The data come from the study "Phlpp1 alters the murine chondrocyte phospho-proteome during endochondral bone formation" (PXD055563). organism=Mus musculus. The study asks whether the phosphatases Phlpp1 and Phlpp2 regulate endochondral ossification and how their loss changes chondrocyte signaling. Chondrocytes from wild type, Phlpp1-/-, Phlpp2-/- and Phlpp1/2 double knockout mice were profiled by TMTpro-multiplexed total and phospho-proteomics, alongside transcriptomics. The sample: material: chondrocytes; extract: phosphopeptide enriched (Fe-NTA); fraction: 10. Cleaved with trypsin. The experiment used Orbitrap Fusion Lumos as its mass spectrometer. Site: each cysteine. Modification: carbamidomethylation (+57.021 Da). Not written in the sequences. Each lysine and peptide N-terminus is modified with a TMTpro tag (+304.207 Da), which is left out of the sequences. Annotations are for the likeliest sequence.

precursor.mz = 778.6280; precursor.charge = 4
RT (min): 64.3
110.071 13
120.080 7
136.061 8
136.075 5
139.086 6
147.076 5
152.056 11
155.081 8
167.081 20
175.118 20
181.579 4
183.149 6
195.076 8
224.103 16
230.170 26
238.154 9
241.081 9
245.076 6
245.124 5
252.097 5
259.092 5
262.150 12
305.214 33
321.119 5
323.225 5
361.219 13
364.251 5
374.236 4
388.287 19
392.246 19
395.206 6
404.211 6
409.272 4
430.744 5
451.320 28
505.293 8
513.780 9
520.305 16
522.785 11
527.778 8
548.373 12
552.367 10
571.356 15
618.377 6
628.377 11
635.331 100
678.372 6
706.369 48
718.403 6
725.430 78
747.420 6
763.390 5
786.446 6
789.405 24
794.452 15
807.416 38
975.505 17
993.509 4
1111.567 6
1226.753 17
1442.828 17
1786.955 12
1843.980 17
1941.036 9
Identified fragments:
y1 +R 175.118
y2 +S 262.150
y3 +V 361.219
y5 +PI 571.356
y6 +G 628.377
y7 +P 725.430
b1 +S 392.246
b2 +Q 520.305
b3 +D 635.331
b4 +A 706.369
b5 +T 807.416
y2-NH3 245.124
y8-H3PO4 794.452
y9-H3PO4 1226.753
y11-H3PO4 1442.828
y14-H3PO4 1786.955
y15-H3PO4 1843.980
y16-H3PO4 1941.036
b5-H2O 789.405
b7-H3PO4 975.505
a1 364.251
a4 678.372
internal-PG 155.081
cleaved tag 305.214
Peptide call: SQDATVS[+79.9663]PGSEQSEKS[+79.9663]PGPIVSR, 0.98
Elemental formula: C112[13C]14H211N31[15N]4O51P2
Backbone bonds with an ion: 11 of 22
Protein: Zinc finger C3HC-type protein 1 (Zc3hc1, Q80YV2)
Residues: 328-350
Observed mass: 3110.483 Da
Order not shown by the fragments: V6-S16, P19-I20